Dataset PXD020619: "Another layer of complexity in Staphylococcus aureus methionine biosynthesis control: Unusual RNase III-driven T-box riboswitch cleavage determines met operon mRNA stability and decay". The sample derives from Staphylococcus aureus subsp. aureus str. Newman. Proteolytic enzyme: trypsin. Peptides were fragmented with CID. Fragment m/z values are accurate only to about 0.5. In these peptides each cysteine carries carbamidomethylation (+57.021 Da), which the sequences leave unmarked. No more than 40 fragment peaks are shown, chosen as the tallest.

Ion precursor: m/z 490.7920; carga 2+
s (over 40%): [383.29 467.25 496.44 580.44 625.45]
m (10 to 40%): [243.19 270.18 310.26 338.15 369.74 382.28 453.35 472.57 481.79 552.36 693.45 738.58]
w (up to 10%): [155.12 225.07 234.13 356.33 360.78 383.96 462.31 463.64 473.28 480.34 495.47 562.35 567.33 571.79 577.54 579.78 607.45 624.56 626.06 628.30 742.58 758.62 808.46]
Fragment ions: 155.12 (y(1)) | 225.07 (b(2)-H2O) | 243.19 (b(2)) | 270.18 (y(2)) | 356.33 (b(3)) | 369.74 (y(6)++) | 383.29 (y(3)) | 481.79 (precursor-H2O++) | 496.44 (y(4)) | 580.44 (b(5)-H2O) | 607.45 (y(5)-H2O) | 625.45 (y(5)) | 693.45 (b(6)-H2O) | 738.58 (y(6)) | 808.46 (b(7)-H2O)
Match: ELIEILDK[+8.0142]
How sure: 99%
Modifications: a heavy SILAC label on K8; Explained intensity: 66%; Bonds covered: 6 of 7; From protein: Biotin carboxyl carrier protein of acetyl-CoA carboxylase (accB, A0A0H3K8R5); Residues: 8-15; Order not shown by the fragments: E1-L2